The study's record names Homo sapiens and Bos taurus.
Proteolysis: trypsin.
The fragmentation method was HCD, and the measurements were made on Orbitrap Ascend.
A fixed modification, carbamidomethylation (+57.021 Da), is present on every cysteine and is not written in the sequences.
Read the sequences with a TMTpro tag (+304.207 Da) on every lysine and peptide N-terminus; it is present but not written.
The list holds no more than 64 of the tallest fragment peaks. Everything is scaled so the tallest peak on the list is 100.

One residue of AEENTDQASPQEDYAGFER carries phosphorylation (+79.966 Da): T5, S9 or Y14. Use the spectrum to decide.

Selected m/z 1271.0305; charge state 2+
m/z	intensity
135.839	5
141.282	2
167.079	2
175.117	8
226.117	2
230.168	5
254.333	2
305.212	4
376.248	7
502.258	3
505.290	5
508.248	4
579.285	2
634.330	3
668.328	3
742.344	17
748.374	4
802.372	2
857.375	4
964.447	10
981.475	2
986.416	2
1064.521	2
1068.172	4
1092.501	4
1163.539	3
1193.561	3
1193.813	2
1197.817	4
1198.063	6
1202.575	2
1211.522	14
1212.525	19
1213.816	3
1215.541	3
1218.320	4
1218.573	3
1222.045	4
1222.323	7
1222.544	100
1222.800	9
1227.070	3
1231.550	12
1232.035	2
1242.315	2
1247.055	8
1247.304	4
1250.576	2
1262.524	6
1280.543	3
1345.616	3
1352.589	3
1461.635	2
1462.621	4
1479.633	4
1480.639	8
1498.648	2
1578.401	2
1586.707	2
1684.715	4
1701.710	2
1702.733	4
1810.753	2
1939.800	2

b6 at 964.447, b7 at 1092.501 and b8 at 1163.539 will fit S9 but will not fit T5. ion(s): y6 at 742.344, y7 at 857.375 and y10 at 1211.522 | fits: S9 | does not fit: Y14. The modified site is S9, giving AEENTDQAS(+79.97)PQEDYAGFER.

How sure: 99%
Fragment ions: {"175.117": "y1", "508.248": "y4", "579.285": "y5", "742.344": "y6", "857.375": "y7", "986.416": "y8", "1211.522": "y10", "376.248": "b1", "505.290": "b2", "634.330": "b3", "748.374": "b4", "964.447": "b6", "1092.501": "b7", "1163.539": "b8", "1280.543": "y11-H3PO4", "1479.633": "y13-H3PO4", "1586.707": "b12-H3PO4", "1222.045": "p-H3PO4^2+", "1262.524": "p-NH3^2+", "305.212": "intact tag", "1212.525": "y10 M+1"}